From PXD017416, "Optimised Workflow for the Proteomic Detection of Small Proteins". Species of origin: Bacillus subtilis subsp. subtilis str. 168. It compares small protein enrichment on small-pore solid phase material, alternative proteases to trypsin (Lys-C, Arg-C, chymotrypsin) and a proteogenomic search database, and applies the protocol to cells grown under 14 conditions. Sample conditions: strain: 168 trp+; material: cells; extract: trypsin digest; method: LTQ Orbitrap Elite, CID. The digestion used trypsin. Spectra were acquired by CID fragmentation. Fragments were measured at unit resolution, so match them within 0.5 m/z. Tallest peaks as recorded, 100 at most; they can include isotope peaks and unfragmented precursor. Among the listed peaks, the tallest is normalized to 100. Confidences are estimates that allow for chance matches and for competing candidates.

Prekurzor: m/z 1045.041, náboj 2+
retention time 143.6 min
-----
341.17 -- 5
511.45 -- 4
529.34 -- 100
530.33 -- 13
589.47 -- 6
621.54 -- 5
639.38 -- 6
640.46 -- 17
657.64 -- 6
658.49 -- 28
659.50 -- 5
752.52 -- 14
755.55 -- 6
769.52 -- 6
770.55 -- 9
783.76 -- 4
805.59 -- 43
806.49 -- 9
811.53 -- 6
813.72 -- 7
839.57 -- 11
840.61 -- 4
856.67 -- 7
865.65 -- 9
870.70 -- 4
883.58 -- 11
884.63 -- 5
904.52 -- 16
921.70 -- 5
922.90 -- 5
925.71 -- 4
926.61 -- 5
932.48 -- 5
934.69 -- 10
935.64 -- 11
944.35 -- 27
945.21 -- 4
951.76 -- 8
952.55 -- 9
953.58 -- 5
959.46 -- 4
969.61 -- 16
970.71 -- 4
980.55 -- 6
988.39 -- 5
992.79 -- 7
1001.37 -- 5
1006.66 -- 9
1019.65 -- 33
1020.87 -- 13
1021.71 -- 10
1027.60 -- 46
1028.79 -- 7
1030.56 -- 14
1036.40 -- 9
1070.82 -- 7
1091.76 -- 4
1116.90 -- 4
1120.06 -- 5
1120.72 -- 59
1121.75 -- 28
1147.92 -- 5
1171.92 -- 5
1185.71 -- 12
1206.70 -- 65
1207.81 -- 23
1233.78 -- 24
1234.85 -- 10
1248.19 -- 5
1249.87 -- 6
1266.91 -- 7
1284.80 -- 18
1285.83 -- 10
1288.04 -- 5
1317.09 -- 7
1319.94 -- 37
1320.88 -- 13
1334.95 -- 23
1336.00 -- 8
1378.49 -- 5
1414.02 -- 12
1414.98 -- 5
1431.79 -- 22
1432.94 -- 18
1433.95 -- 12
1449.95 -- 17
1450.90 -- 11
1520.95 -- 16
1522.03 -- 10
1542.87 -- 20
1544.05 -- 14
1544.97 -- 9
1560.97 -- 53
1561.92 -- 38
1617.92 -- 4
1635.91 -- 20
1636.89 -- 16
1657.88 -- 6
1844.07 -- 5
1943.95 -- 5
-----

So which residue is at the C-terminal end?
Lysine (K).

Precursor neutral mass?
Result 2088.067 Da; calc: (m/z − 1.00728) × 2.

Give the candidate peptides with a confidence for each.
LLNIDADTLTDVFEPGEVK
Reliability: firm, 99%

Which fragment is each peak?
* 511.45 = y5-H2O
* 529.34 = y5
* 530.33 = y5 M+1
* 640.46 = b6
* 658.49 = y6
* 659.50 = y6 M+1
* 755.55 = b7
* 805.59 = y7
* 806.49 = y7 M+1
* 839.57 = b8-NH3
* 840.61 = b8-NH3 M+1
* 856.67 = b8
* 904.52 = y8
* 951.76 = b9-H2O
* 952.55 = b9-NH3
* 953.58 = b9-NH3 M+1
* 969.61 = b9
* 970.71 = b9 M+1
* 1019.65 = y9
* 1036.40 = p-H2O^2+
* 1070.82 = b10
* 1120.72 = y10
* 1121.75 = y10 M+1
* 1185.71 = b11
* 1233.78 = y11
* 1234.85 = y11 M+1
* 1266.91 = b12-H2O
* 1284.80 = b12
* 1285.83 = b12 M+1
* 1334.95 = y12
* 1336.00 = y12 M+1
* 1431.79 = b13 or y13-H2O
* 1449.95 = y13
* 1450.90 = y13 M+1
* 1520.95 = y14
* 1522.03 = y14 M+1
* 1542.87 = b14-H2O
* 1544.05 = b14-H2O M+1
* 1560.97 = b14
* 1561.92 = b14 M+1
* 1617.92 = y15-H2O
* 1635.91 = y15
* 1636.89 = y15 M+1
* 1657.88 = b15
* 1844.07 = b17